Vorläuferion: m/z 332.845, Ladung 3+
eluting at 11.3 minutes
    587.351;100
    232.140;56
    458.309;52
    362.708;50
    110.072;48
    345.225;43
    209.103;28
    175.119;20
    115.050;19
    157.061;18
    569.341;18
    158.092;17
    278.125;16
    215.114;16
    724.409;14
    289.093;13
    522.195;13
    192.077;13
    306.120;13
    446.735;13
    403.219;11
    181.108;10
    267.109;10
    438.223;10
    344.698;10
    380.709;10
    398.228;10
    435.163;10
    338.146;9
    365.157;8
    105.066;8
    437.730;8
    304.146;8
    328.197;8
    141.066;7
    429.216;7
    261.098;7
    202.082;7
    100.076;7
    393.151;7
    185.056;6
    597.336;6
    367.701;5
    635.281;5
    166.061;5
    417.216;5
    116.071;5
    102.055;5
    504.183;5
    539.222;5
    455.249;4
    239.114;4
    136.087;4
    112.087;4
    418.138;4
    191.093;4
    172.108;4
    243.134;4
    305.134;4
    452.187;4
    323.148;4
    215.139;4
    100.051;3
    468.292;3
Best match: SNAHELLGR
Posterior probability: 99%
Also possible: none
PTMs: none | Formula: C41H69N15O14 | Calculated mass: 995.5148 Da | Explained intensity: 69% | Taxon: Clostridioides difficile | Measured neutral mass: 995.513 Da | Order not fixed by the main ion series: none
What each peak is:
    587.351;100 (y5)
    232.140;56 (y2)
    458.309;52 (y4)
    362.708;50 (y6^2)
    110.072;48 (immonium H)
    345.225;43 (y3)
    209.103;28 (internal AH)
    175.119;20 (y1)
    115.050;19 (unknown)
    157.061;18 (unknown)
    569.341;18 (y5-18)
    158.092;17 (y1-17)
    278.125;16 (unknown)
    215.114;16 (y2-17)
    724.409;14 (y6)
    289.093;13 (unknown)
    522.195;13 (b5-17)
    192.077;13 (unknown)
    306.120;13 (unknown)
    446.735;13 (y8-17^2)
    403.219;11 (unknown)
    181.108;10 (internal AH-28)
    267.109;10 (internal HE)
    438.223;10 (unknown)
    344.698;10 (unknown)
    380.709;10 (unknown)
    398.228;10 (y7^2)
    435.163;10 (unknown)
    338.146;9 (internal AHE)
    365.157;8 (unknown)
    105.066;8 (unknown)
    437.730;8 (unknown)
    304.146;8 (unknown)
    328.197;8 (y3-17)
    141.066;7 (unknown)
    429.216;7 (unknown)
    261.098;7 (unknown)
    202.082;7 (b2)
    100.076;7 (unknown)
    393.151;7 (b4-17)
    185.056;6 (b2-17)
    597.336;6 (unknown)
    367.701;5 (unknown)
    635.281;5 (b6-17)
    166.061;5 (unknown)
    417.216;5 (unknown)
    116.071;5 (unknown)
    102.055;5 (immonium E)
    504.183;5 (unknown)
    539.222;5 (b5)
    455.249;4 (y8^2)
    239.114;4 (internal HE-28)
    136.087;4 (unknown)
    112.087;4 (immonium R-17)
    418.138;4 (unknown)
    191.093;4 (unknown)
    172.108;4 (unknown)
    243.134;4 (internal EL)
    305.134;4 (unknown)
    452.187;4 (internal NAHE)
    323.148;4 (internal NAH)
    215.139;4 (internal EL-28)
    100.051;3 (unknown)
    468.292;3 (unknown)

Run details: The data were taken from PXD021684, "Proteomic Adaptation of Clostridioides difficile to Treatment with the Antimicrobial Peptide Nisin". Sample source (organism): Clostridioides difficile 630. The study follows the proteome of Clostridioides difficile 630Δerm adapting to a sublethal dose of the antimicrobial peptide nisin. Cultures in three biological replicates were sampled before treatment and 90 and 180 min after nisin addition. Cytosolic and membrane-enriched fractions were analysed separately by gel-based LC-MS/MS. Conditions of this sample: strain: 630Δerm; genotype: wild type; material: cells; medium: brain heart infusion; treatment: none (control, before nisin); time: 0 min; extract: membrane fraction; method: Q Exactive, top10 DDA. Digestion enzyme: trypsin. Fragmentation | HCD.